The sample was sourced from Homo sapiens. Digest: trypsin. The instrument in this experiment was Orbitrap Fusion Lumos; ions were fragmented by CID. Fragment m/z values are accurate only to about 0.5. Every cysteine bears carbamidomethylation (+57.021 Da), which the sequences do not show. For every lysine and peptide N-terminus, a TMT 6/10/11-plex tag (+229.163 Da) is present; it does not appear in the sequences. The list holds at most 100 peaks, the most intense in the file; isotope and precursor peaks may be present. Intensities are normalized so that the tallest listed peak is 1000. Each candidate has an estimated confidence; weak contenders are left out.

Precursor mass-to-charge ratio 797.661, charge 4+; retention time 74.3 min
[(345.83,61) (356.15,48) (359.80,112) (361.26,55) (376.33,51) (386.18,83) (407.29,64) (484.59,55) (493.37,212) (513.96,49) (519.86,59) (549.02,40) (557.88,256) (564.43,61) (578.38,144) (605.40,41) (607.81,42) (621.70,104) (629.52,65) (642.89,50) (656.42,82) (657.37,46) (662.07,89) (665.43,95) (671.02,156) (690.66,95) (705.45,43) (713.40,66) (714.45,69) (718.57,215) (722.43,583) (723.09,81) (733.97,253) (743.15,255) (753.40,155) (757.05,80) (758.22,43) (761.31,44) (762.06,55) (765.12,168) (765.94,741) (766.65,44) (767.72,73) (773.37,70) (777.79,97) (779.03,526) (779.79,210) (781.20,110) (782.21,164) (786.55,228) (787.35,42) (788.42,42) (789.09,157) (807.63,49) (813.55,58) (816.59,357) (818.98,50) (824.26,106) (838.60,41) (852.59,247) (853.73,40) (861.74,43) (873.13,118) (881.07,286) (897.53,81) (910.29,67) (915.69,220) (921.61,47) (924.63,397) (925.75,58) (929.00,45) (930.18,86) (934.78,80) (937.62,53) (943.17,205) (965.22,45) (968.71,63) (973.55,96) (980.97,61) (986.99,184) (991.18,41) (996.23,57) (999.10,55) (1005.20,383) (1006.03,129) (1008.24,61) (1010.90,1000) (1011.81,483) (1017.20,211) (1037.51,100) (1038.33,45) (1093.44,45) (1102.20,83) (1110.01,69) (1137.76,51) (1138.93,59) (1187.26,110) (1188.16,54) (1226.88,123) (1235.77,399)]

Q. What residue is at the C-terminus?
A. Arginine, i.e. R.

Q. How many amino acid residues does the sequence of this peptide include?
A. Its length is 26 residues.

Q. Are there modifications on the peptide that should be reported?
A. No, there is none to report.

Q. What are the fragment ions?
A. y3 386.18 | y7 813.55 | y9^2 493.37 | y10^2 557.88 | y12^2 671.02 | y13^2 714.45 | y14^2 743.15 | y15^2 816.59 | y16^2 873.13 | y17^2 930.18 | y19^2 1017.20 | y21^2 1110.01 | y23^2 1187.26 | y24^2 1235.77 | y24^3 824.26 | b1 361.26 | b2 718.57 | b2^2 359.80 | b7^2 578.38 | b9^2 665.43 | b10^2 722.43 | b11^2 779.03 | b12^2 852.59 | b13^2 881.07 | b14^2 924.63 | b16^2 1037.51 | b17^2 1102.20 | b25^3 1005.20 | y8-NH3 897.53 | b14-H2O^2 915.69

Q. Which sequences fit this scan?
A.
  MKPPGGESSNLFGSPEEATPSSRPNR	0.99

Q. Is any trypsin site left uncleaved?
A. The peptide contains none.

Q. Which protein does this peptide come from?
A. Jupiter microtubule associated homolog 2 (JPT2, Q9H910), residues 17 to 42.

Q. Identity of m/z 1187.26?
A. The peak at m/z 1187.26 belongs to y23^2, i.e. the last 23 residues (PGGESSNLFGSPEEATPSSRPNR), charge 2+.